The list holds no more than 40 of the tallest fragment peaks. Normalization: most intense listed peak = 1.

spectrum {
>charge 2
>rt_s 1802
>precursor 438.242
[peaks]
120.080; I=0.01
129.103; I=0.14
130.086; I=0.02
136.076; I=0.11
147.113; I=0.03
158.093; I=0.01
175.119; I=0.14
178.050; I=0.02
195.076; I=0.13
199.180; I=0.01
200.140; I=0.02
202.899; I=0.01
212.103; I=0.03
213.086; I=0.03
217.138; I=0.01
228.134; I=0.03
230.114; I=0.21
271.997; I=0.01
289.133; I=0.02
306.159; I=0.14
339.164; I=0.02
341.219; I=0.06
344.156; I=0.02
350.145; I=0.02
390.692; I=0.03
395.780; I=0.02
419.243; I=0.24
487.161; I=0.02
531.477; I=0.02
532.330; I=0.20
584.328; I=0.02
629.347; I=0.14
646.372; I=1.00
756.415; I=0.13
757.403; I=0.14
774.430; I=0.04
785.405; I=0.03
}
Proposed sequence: TQNLIMR
How sure: high
Explained intensity: 76% | Bond coverage: 6 of 6 | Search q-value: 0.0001 | Protein match: Eukaryotic translation initiation factor 3 subunit E (PF3D7_0528200, Q8I3I5) | Organism: Plasmodium falciparum | Neutral mass: 874.469 Da | Stretches of unproven order: none
Annotation: 175.119: y1; 306.159: y2; 419.243: y3; 532.330: y4; 646.372: y5; 774.430: y6; 230.114: b2; 344.156: b3; 158.093: y1-NH3; 289.133: y2-NH3; 629.347: y5-NH3; 757.403: y6-NH3; 212.103: b2-H2O; 213.086: b2-NH3; 200.140: int(NL-CO); 228.134: int(NL); 341.219: int(NLI)

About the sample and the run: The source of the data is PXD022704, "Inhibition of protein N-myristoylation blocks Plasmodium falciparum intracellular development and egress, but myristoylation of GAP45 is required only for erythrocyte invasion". The sample was sourced from Plasmodium falciparum 3D7. The study tests how inhibiting N-myristoyltransferase with IMP-1002 during schizogony affects protein myristoylation in synchronized blood-stage Plasmodium falciparum. Parasites were metabolically labelled with the myristic acid analogue YnMyr for 11 hours (34 to 45 hours post-invasion) in the presence of IMP-1002 or DMSO. Labelled proteins were click-tagged, enriched on neutravidin and quantified label-free, with 3 biological replicates each injected 3 times. Sample conditions: strain: 3D7; material: schizont-stage parasites (saponin-lysed infected erythrocytes); treatment: vehicle (DMSO); time: 11 hours labelling, 34 to 45 hours post-invasion; medium: RPMI 1640 with Albumax II; extract: YnMyr-labelled proteins, neutravidin enriched. The proteins were cleaved with trypsin. The mass spectrometer used for acquisition was Q Exactive.